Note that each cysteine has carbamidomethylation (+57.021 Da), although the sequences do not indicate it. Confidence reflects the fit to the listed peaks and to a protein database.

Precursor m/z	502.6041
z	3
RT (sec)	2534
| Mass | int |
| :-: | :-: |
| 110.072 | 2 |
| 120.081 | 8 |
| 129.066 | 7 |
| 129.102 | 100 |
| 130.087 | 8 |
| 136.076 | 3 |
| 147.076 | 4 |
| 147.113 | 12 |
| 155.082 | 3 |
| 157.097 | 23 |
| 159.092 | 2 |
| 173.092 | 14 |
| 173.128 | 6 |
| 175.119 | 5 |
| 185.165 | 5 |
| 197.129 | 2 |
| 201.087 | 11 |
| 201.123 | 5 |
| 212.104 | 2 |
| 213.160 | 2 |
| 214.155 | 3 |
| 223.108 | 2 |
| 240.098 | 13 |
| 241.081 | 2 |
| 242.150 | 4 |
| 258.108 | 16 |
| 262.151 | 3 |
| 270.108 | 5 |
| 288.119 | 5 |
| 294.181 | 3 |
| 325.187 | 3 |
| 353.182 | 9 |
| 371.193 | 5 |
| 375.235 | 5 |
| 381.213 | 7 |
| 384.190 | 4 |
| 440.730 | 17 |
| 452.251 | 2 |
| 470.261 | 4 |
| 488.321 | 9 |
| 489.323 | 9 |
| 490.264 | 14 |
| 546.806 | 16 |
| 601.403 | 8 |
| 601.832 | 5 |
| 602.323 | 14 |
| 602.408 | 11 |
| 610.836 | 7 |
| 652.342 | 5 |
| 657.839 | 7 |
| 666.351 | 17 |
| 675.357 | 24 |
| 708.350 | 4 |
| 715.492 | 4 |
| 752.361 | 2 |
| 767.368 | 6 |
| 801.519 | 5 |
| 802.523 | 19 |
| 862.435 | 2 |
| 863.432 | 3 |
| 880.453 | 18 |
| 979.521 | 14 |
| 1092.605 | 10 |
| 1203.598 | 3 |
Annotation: a2 129.102, y11++ 675.357, b2 157.097, y7 880.453, y7++ 440.730, y11-H2O++ 666.351, internal-EQ 258.108, y9++ 546.806, y10-NH3++ 602.323, y8 979.521, y8++ 490.264, internal-EQ-H2O 240.098, y1 147.113, y9 1092.605, internal-EQL-H2O 353.182, immonium F 120.081, y1-NH3 130.087, y10++ 610.836, y3 381.213, y6 767.368, y10-H2O++ 601.832, internal-EQL 371.193, y5 652.342, internal-LV-CO 185.165, y6++ 384.190, internal-VEQL 470.261, internal-QL 242.150, internal-QL-CO 214.155, y2 294.181, y7-NH3 863.432, internal-LV 213.160, y7-H2O 862.435
Putative IDs: {"GVEQLVLDRDSFK": 0.99}
Calculated mass: 1504.7886 Da
Mass error: +1.3 ppm
Backbone bonds with an ion: 10 of 12
Protein: Argininosuccinate synthase (argG, Q7MYD8)
Location: 292-304
Order not fixed by the main ion series: G1-V2, R9-D10
Further peaks fit a co-eluting peptide: AESLLIISR, 2+, precursor 501.30. Ions: y1 175.119, b2 201.087, y2 262.151, b3 288.119, y3 375.235, y4 488.321, y5 601.403, y7 801.519

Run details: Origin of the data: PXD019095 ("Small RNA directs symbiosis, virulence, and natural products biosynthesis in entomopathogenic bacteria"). organism=Photorhabdus laumondii. The protein sample was treated with trypsin for digestion. MS instrument: Q Exactive.